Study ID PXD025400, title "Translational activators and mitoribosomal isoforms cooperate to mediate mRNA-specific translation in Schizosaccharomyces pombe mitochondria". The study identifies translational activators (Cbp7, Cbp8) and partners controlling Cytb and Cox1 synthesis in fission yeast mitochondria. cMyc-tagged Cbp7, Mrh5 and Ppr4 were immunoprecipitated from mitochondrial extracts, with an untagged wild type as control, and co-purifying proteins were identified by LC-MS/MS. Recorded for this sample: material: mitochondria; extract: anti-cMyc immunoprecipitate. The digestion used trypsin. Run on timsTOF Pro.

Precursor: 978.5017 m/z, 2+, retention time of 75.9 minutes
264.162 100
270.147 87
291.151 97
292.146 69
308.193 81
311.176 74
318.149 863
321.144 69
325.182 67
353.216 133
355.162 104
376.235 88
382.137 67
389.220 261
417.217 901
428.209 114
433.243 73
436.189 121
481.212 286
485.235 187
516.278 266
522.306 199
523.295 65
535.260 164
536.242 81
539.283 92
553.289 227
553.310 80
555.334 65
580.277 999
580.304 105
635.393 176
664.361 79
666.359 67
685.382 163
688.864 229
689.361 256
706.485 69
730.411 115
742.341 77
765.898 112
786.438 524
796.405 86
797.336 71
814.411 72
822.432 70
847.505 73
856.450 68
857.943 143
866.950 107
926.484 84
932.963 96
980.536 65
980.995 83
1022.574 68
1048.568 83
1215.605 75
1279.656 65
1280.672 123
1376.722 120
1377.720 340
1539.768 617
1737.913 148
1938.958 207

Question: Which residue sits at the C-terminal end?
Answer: R, arginine.

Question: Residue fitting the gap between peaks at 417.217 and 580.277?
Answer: Peak-to-peak difference 163.060; matches tyrosine (Y), residue mass 163.063.

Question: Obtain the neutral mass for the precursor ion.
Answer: 1954.989 Da, the result of (m/z minus 1.00728) times 2.

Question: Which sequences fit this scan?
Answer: M(ox)AVVYPQESTQAIFLSR
P(correct): 99%

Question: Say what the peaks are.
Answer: b3 = 318.149 | b4-64 = 353.216 | PQE internal = 355.162 | a4 = 389.220 | b4 = 417.217 | AVVY internal = 433.243 | y4 = 522.306 | b5 = 580.277 | y5 = 635.393 | y12(2+) = 688.864 | y12(2+) M+1 = 689.361 | y9 = 1022.574 | y11 = 1279.656 | y12 = 1376.722 | y13 = 1539.768 | y15 = 1737.913

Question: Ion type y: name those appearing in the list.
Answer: y4, y5, y9, y11, y12, y13 and y15.

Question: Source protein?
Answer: mRNA 3'-end-processing protein rna14 (rna14, O14233), residues 571 to 587.